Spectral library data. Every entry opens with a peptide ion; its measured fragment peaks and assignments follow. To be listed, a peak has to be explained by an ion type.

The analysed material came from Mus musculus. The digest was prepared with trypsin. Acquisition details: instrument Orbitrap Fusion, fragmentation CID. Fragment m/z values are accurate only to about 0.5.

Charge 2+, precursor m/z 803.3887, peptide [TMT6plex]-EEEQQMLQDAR
246.2 32 y2
331.4 3 a1
359.3 8 b1
460.4 2 a2
488.4 15 b2
489.3 3 y4
589.3 3 a3
602.5 5 y5
617.4 18 b3
733.5 5 y6
745.4 8 b4
794.6 18 precursor-H2O(2+)
873.6 13 b5
971.7 3 y8-H2O
989.6 13 y8
990.6 1 y8 isotope
1004.6 16 b6
1117.7 15 b7
1118.7 14 y9
1245.8 11 b8
1247.7 12 y10
1342.8 3 b9-H2O
1343.8 4 b9-NH3
1360.9 100 b9
1431.8 5 b10
ID confidence: 99%